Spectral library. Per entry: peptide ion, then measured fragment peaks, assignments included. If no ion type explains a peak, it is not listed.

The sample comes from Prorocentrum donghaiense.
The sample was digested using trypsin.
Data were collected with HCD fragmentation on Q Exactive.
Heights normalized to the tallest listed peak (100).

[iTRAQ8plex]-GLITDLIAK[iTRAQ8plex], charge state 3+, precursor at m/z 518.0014
(157.133 | 2) "int IA-28"; (185.129 | 2) "int IA"; (189.087 | 2) "int TD-28"; (199.071 | 2) "int TD-18";
(217.082 | 11) "int TD"; (305.209 | 8) "cleaved tag"; (362.231 | 29) "b1"; (447.321 | 16) "a2";
(451.315 | 39) "y1"; (475.315 | 78) "b2"; (522.352 | 76) "y2"; (560.406 | 3) "a3";
(588.399 | 31) "b3"; (635.439 | 17) "y3"; (671.439 | 3) "b4-18"; (689.448 | 3) "b4";
(804.474 | 100) "b5"; (917.557 | 18) "b6"
Probability correct: 0.99

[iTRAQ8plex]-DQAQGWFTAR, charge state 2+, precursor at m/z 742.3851
(101.071 | 5) "imm(Q)"; (112.087 | 10) "imm(R-17)"; (158.092 | 21) "y1-17"; (159.092 | 33) "imm(W)";
(173.092 | 5) "int TA"; (175.119 | 90) "y1"; (229.129 | 17) "y2-17"; (246.156 | 11) "y2";
(330.175 | 5) "y3-17"; (420.236 | 100) "b1"; (477.244 | 6) "y4-17"; (494.270 | 15) "y4";
(548.296 | 29) "b2"; (619.334 | 18) "b3"; (680.344 | 6) "y5"; (733.866 | 11) "p-17^2";
(737.369 | 26) "y6"; (747.389 | 12) "b4"; (804.412 | 27) "b5"; (865.429 | 19) "y7";
(936.470 | 21) "y8"; (962.495 | 7) "a6"; (990.490 | 5) "b6"; (1046.527 | 5) "y9-18";
(1047.502 | 19) "y9-17"; (1064.527 | 76) "y9"
Probability correct: 0.99

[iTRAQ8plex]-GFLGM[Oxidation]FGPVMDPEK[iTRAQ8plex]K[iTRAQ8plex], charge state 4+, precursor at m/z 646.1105
(104.053 | 10) "imm(M)"; (254.149 | 10) "int GPV"; (305.208 | 29) "cleaved tag"; (362.230 | 33) "b1";
(451.314 | 63) "y1"; (481.302 | 24) "a2"; (509.298 | 58) "b2"; (555.356 | 100) "y4^2";
(612.870 | 12) "y5^2"; (622.382 | 23) "b3"; (678.392 | 22) "y6^2"; (679.402 | 85) "b4";
(762.444 | 12) "b5-64"; (776.449 | 13) "y8^2"; (826.438 | 37) "b5"; (1030.525 | 14) "b7";
(1109.707 | 9) "y4"
Probability correct: 0.99

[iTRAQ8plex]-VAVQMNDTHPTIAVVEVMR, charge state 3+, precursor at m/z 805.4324
(101.071 | 8) "imm(Q)"; (104.053 | 6) "imm(M)"; (110.072 | 100) "imm(H)"; (143.119 | 4) "int AV-28";
(158.093 | 5) "y1-17"; (171.113 | 9) "int AV"; (175.119 | 17) "y1"; (181.097 | 6) "int PT-18";
(199.108 | 6) "int PT"; (235.119 | 7) "int HP"; (239.114 | 11) "int TH"; (305.209 | 13) "cleaved tag";
(376.284 | 5) "a1"; (383.229 | 8) "int PTIA"; (404.278 | 37) "b1"; (405.227 | 8) "y3";
(475.316 | 24) "b2"; (574.386 | 17) "b3"; (633.334 | 6) "y5"; (702.440 | 14) "b4";
(732.401 | 8) "y6"; (803.447 | 15) "y7"; (833.479 | 5) "b5"; (916.528 | 8) "y8";
(947.523 | 5) "b6"; (1017.578 | 14) "y9"; (1062.552 | 16) "b7"; (1097.615 | 5) "y10-17";
(1114.628 | 72) "y10"; (1145.595 | 8) "b8-18"; (1163.603 | 11) "b8"
Probability correct: 0.99

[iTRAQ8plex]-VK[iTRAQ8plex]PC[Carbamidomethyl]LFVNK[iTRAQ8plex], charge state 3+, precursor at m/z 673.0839
(305.209 | 90) "cleaved tag"; (371.175 | 14) "int PC[Carbamidomethyl]L"; (376.285 | 18) "a1"; (404.279 | 100) "b1";
(418.791 | 56) "b2^2"; (451.314 | 75) "y1"; (518.242 | 13) "int PC[Carbamidomethyl]LF"; (547.337 | 29) "b4^2";
(565.357 | 51) "y2"; (603.876 | 17) "b5^2"; (664.431 | 28) "y3"; (677.410 | 33) "b6^2";
(811.489 | 21) "y4"; (836.574 | 19) "b2"; (1181.663 | 31) "y7"
Probability correct: 0.99